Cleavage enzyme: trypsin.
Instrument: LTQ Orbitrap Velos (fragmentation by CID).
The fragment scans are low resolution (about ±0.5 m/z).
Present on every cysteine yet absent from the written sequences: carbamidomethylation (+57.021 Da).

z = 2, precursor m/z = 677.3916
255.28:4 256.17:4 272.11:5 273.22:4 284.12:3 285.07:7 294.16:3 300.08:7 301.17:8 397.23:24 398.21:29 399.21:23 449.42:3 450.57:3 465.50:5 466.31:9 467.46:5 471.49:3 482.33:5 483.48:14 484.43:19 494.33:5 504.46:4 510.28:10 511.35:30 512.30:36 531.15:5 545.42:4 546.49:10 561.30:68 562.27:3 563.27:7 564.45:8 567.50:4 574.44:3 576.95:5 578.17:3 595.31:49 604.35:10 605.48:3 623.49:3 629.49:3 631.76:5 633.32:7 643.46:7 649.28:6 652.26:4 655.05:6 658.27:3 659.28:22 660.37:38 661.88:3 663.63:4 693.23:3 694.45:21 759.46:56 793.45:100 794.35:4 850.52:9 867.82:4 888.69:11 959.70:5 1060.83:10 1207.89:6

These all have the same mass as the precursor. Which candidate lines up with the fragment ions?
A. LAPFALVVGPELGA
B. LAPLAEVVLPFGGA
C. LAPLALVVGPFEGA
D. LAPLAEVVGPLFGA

D

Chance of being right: 0.99
Annotation:
294.16  y3
561.30  y6
660.37  y7
759.46  y8
888.69  y9
466.31  b5
595.31  b6
694.45  b7
793.45  b8
850.52  b9
1060.83  b11
562.27  y6 13C
794.35  b8 13C